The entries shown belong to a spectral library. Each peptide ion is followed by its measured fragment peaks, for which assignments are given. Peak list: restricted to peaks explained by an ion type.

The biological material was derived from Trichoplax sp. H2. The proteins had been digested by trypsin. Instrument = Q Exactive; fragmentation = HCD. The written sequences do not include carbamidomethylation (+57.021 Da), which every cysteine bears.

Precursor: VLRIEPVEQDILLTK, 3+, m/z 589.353
[129.102,71] y1-H2O+
[130.087,31] y1-NH3+
[147.113,37] y1+
[169.133,41] int PV-CO
[185.165,26] a2+
[197.128,18] int PV
[201.124,17] int VE-CO
[213.160,15] b2+
[215.138,9] int LT
[229.117,8] int VE
[233.165,4] b4-NH3++
[244.092,17] int QD
[248.160,40] y2+
[306.196,17] b5++
[326.170,9] int EPV
[342.201,9] int DIL
[354.723,87] b6++
[361.243,44] y3+
[369.259,18] b3+
[474.327,30] y4+
[496.286,28] int RIEP
[512.317,7] int LRIE
[583.391,8] a5+
[587.410,22] y5+
[611.386,100] b5+
[702.437,34] y6+
[708.436,31] b6+
[779.511,28] a7+
[807.507,49] b7+
[813.473,10] y7-NH3+
[830.497,33] y7+
[936.545,32] b8+
[941.536,19] y8-H2O+
[959.539,26] y8+
Conf.: 0.99

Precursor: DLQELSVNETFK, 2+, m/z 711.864
[101.071,35] imm. Q
[102.055,4] imm. E
[120.081,20] imm. F
[129.102,33] y1-H2O+
[130.086,17] y1-NH3+
[147.112,39] y1+
[201.123,100] a2+
[229.118,43] b2+
[240.097,6] int QE-H2O
[244.091,5] int NE
[258.109,27] int QE
[294.179,7] y2+
[345.139,4] int NET
[357.176,23] b3+
[395.231,5] y3+
[486.217,21] b4+
[588.796,20] y10-H2O++
[638.310,8] y5+
[737.383,8] y6+
[824.413,50] y7+
[937.501,28] y8+
[1066.541,28] y9+
[1194.590,5] y10+
Conf.: 0.90

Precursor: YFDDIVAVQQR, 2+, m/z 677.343
[101.071,4] imm. Q
[120.081,77] imm. F
[136.075,100] imm. Y
[158.092,4] y1-NH3+
[175.119,18] y1+
[185.164,15] int IV-CO
[213.160,22] int IV
[235.108,6] int FD-CO
[263.104,3] int FD
[283.144,86] a2+
[311.138,17] b2+
[344.147,10] int DDI
[378.128,19] int FDD
[414.209,3] y3-NH3+
[426.164,15] b3+
[431.235,24] y3+
[530.308,20] y4+
[541.192,17] b4+
[601.340,44] y5+
[700.411,57] y6+
[813.489,19] y7+
[1043.546,51] y9+
Conf.: 0.99

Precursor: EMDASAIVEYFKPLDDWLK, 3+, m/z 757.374
[159.076,35] int AS
[159.091,17] imm. W
[187.070,12] int DA
[201.123,17] int VE-CO
[229.117,45] int VE
[233.095,82] a2+
[243.079,71] b2-H2O+
[260.195,16] y2+
[261.089,11] b2+
[272.159,21] int SAI
[345.137,9] int DASA
[358.105,100] b3-H2O+
[429.142,44] b4-H2O+
[446.274,21] y3+
[561.299,16] y4+
[727.368,13] y11++
[776.904,37] y12++
[833.453,32] y13++
[868.964,20] y14++
[886.464,90] y7+
[912.475,35] y15++
[1005.513,19] y17++
[1014.564,40] y8+
[1161.625,35] y9+
[1324.677,19] y10+
[1453.734,35] y11+
[1552.800,12] y12+
Conf.: 0.99